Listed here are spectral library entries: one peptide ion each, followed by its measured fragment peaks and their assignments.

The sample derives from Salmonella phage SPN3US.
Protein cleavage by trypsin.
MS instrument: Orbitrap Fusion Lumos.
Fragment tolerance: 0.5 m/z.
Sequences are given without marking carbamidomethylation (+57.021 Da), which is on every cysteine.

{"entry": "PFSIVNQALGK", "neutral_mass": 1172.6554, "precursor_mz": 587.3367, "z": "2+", "productMz": [120.19,129.20,130.17,147.14,155.19,173.25,175.17,186.14,187.12,201.20,204.22,217.19,235.17,243.19,244.31,245.20,300.19,313.28,314.23,317.30,329.56,330.22,332.23,338.23,342.22,371.24,388.26,393.68,396.19,399.28,401.29,413.23,414.25,417.23,427.23,429.22,445.27,455.28,498.33,499.25,516.30,524.33,525.42,526.32,542.28,543.34,544.26,569.28,570.30,578.38,595.34,596.32,613.34,630.37,712.32,726.38,729.43,786.37,842.51,857.40,911.50,912.50,929.60,1076.59], "rel_int": [11,8,4,6,2,4,3,4,2,5,20,100,5,8,3,44,3,3,26,15,3,4,34,3,6,2,15,3,3,6,2,8,2,8,14,3,9,3,4,5,10,3,3,8,5,4,6,4,3,12,6,4,11,27,3,3,38,3,17,2,3,4,81,28], "ion": ["imm(F)","y1-H2O","","y1","","","","y2-H2O","","","y2","a2","","","","b2","y3-NH3","","b3-H2O","y3","","","b3","","","y4-NH3","y4","","","","","","","a4","b4-H2O","","b4","","y5-H2O","y5-NH3","y5","","","b5-H2O","","","b5","","","prec-H2O^2","","","y6-NH3","y6","y7-NH3","","y7","b7","y8","b8","y9-H2O","y9-NH3","y9","y10"]}
Conf.: almost certain, 99%

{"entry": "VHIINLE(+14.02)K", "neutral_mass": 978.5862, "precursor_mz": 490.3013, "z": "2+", "productMz": [102.27,110.24,116.24,129.23,130.25,136.24,147.27,148.22,164.30,166.15,175.26,199.33,200.29,201.25,209.29,219.27,220.22,223.30,227.26,228.23,237.24,251.23,254.17,258.19,259.24,272.22,273.15,275.27,276.26,290.27,306.22,341.29,344.24,346.24,350.26,364.21,371.25,403.35,407.25,426.27,440.86,454.30,462.24,463.31,472.28,473.22,478.25,479.27,484.30,500.33,517.29,563.30,577.28,589.24,591.36,607.25,630.36,662.38,690.38,734.35,743.44,744.45,749.17,880.43], "rel_int": [6,29,26,23,19,6,29,6,8,50,13,5,8,9,25,6,37,18,7,13,100,17,5,10,7,15,10,11,8,15,6,40,5,5,30,6,9,14,10,8,88,12,6,6,6,8,38,6,8,5,19,7,19,8,18,25,39,6,15,7,69,5,5,5], "ion": ["","imm(H)","","y1-H2O","","","y1","","","","","","","","a2","b2-H2O","","","","","b2","","","","","y2-H2O","","","","y2","","","","","b3","","","y3","","","y7^2","","","b4","","","","","","y4-NH3","y4","","b5","","","","y5","a6","b6","","y6","y6 13C","","y7"]}
Conf.: highly likely, 90%